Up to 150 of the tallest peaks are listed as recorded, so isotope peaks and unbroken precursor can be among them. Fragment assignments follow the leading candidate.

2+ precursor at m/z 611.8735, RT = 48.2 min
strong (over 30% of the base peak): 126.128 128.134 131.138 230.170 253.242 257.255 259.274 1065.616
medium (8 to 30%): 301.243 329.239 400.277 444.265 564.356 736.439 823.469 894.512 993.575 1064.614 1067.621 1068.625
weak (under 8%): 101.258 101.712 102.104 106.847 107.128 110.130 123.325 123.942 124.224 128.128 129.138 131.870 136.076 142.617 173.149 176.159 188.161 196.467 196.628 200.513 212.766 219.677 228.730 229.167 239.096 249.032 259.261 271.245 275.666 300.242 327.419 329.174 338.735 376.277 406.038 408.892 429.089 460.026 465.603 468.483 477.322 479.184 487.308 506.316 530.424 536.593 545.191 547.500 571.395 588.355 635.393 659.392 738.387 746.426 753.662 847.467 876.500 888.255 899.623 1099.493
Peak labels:
y1+ +K[+229.1629]	376.277
y2+ +T	477.322
y3+ +S	564.356
y4+ +A	635.393
y5+ +T	736.439
y6+ +S	823.469
y7+ +A	894.512
b1+ +[+229.1629]-V	329.239
b2+ +A	400.277
b3+ +S	487.308
b4+ +T	588.355
b5+ +A	659.392
b6+ +S	746.426
b7+ +T	847.467
y7-H2O+	876.500
a1+	301.243
tag ion	230.170
tag reporter	126.128
tag reporter	128.128
tag reporter	128.134
tag reporter	129.138
tag reporter	131.138
Top candidate: [+229.1629]-VASTASTK[+229.1629] [high, 99%]
Elemental formula: C47[13C]8H97N11[15N]2O17 | Theoretical neutral mass: 1221.7334 Da | Share of listed intensity explained: 44% | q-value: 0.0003 | From protein: Afadin (MGAL_10B002397, A0A8B6FJB1) | Residues: 57-64 | Species: Mytilus galloprovincialis

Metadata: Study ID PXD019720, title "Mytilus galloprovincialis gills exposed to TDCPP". Material from Mytilus galloprovincialis was analysed. The sample: run type: fraction series; material: gills; mixed conditions: control, solvent control (acetone) and TDCPP 10 µg/L at 7 and 28 days; extract: high pH reversed-phase peptide fraction; fraction: fraction 5. The proteins had been digested by trypsin. MS instrument: LTQ Orbitrap Elite.